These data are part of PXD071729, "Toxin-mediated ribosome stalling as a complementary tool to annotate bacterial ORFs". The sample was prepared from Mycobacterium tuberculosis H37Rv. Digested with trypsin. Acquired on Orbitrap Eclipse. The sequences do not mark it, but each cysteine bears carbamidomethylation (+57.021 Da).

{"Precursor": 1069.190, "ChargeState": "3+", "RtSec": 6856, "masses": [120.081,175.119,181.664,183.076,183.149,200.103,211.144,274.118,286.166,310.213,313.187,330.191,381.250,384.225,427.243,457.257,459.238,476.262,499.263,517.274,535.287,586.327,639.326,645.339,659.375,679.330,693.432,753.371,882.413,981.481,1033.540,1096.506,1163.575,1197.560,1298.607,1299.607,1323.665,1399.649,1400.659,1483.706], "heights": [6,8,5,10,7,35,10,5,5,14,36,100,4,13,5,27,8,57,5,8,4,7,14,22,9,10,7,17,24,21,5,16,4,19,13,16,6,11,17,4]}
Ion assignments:
* 120.081 = imm F
* 175.119 = y1
* 183.076 = b2-17
* 183.149 = int(PL-28)
* 200.103 = b2
* 211.144 = int(PL)
* 310.213 = int(PLV)
* 313.187 = b3
* 381.250 = int(APLV)
* 384.225 = b4
* 459.238 = y4-17
* 476.262 = y4
* 586.327 = int(PLVFE)
* 639.326 = y5
* 693.432 = b7
* 753.371 = y6
* 882.413 = y7
* 981.481 = y8
* 1096.506 = y9
* 1197.560 = y10
* 1298.607 = y11
* 1299.607 = y11+i
* 1399.649 = y12
* 1400.659 = y12+i
Matches: {"AQLAPLVFEGTSFGGALM(ox)TTTDVENYPGFR": "90%"}
Elemental formula: C144H217N35O46S | Calculated monoisotopic mass: 3204.5438 Da | Matched intensity: 63% | Bond coverage: 14 of 29 | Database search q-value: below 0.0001 | Taxon: Mycobacterium tuberculosis | Residues the ladder does not order: A1-Q2, P5-V7, F8-M18, P27-F29